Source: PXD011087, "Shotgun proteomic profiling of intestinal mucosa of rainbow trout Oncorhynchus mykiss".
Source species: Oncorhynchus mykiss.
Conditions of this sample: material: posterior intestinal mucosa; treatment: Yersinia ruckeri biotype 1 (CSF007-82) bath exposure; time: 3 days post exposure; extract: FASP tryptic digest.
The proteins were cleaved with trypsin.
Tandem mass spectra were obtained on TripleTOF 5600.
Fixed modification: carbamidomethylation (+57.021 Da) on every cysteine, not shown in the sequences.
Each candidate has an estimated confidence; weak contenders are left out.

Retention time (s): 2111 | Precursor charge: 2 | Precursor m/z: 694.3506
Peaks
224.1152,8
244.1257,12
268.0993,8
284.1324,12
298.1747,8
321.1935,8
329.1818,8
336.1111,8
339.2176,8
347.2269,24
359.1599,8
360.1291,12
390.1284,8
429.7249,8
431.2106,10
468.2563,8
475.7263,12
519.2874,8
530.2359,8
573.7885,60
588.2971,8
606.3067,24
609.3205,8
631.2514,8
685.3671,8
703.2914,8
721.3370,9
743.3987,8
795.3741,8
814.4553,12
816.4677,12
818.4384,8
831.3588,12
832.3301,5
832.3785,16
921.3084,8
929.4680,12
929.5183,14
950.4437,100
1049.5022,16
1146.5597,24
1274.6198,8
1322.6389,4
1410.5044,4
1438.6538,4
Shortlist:
1) LGAPVTQDSGDSLK [90%]
Modifications: none | Calculated mass: 1386.6991 Da | Precursor mass error: -8.9 ppm | Explained intensity: 56% | Bonds covered: 8 of 13 | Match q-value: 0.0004 | Residues the ladder does not order: G2-A3, T6-Q7, G10-D11, S12-K14
Peak assignments: y3 at 347.2269, y5 at 519.2874, y6 at 606.3067, y7 at 721.3370, y9 at 950.4437, y9(2+) at 475.7263, y10 at 1049.5022, y11 at 1146.5597, y11(2+) at 573.7885, y13 at 1274.6198, y6-18 at 588.2971, y8-17 at 832.3785, b4-18 at 321.1935, int. PVT at 298.1747, int. VTQ at 329.1818